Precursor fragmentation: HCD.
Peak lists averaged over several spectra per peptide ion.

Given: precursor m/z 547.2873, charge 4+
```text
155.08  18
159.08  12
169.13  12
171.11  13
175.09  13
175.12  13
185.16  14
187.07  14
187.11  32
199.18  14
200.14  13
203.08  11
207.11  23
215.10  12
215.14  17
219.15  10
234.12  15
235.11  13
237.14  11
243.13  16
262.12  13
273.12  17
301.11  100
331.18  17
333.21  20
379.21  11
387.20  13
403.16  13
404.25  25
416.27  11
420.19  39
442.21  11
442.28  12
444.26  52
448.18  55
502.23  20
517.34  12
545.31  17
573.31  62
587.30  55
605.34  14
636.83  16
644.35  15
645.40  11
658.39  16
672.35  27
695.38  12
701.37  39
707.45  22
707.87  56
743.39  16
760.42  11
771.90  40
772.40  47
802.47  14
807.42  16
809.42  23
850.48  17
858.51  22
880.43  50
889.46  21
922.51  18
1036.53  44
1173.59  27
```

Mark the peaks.
b5 at 573.31; y13++ at 707.87; y10++ at 587.30; b4 at 444.26; b8 at 772.40; y9 at 1036.53; y15++ at 771.90; b7 at 701.37; SV internal at 187.11; y12++ at 672.35; y10 at 1173.59; y4 at 404.25; y8 at 889.46; y3 at 333.21; a5 at 545.31; b3 at 331.18; IE-CO internal at 215.14; y14++ at 743.39; y11++ at 636.83; IE internal at 243.13; y16++ at 807.42; b6 at 644.35; b2 at 200.14; AV internal at 171.11; AM-CO internal at 175.09; AS internal at 159.08; y5 at 517.34; a4 at 416.27; AAVH internal at 379.21; AM internal at 203.08; y7 at 760.42; VH internal at 237.14; y6 at 645.40

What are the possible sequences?
KAMIEAGAAAVHFEDQLASVK (confident)

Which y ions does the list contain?
y3, y4, y5, y6, y7, y8, y9, y10, y11, y12, y13, y14, y15 and y16.

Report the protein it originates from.
Isocitrate lyase (aceA, P0A9G6), residues 173 to 193.

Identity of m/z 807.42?
mz=807.42; ion=y16++; description=the last 16 residues (AGAAAVHFEDQLASVK), charge 2+